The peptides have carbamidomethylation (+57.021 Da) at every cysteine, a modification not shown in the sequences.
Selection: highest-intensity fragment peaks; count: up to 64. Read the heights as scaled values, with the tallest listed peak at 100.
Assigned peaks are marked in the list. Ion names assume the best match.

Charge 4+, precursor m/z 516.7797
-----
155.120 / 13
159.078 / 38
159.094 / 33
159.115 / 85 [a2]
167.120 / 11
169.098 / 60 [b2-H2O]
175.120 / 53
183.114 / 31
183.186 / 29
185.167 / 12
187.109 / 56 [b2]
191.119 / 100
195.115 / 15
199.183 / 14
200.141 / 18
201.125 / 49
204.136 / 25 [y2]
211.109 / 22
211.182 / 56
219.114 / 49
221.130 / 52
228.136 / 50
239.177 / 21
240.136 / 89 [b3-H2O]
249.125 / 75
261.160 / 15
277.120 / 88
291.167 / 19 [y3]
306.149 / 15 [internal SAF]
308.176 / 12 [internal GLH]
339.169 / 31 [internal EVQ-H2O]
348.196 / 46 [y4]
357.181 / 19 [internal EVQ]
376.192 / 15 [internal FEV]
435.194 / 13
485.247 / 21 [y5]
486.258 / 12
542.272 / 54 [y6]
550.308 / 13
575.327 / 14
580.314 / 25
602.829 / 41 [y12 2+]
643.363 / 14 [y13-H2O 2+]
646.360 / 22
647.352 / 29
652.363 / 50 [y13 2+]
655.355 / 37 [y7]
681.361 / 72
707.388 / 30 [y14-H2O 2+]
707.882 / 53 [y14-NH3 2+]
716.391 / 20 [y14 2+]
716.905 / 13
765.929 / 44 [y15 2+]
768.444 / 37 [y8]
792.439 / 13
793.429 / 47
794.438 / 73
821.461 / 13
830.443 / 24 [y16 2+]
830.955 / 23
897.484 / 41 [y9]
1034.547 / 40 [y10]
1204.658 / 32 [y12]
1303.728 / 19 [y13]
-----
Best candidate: VSAFEVQVGLHELLGHGSGK
Chance of being right: 0.99
Calculated monoisotopic mass: 2063.0800 Da
Explained intensity: 46%
Bonds covered: 15 of 19
Protein: Dipeptidyl peptidase 3 (101739960, A0A8R1WH64)
Position in protein: 479-498
Organism: Bombyx mori

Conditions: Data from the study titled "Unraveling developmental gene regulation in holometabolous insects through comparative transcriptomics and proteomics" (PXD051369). The sample analysed here came from Bombyx mori. The protease used was trypsin. Tandem mass spectra were obtained on Orbitrap Exploris 480 by means of HCD fragmentation.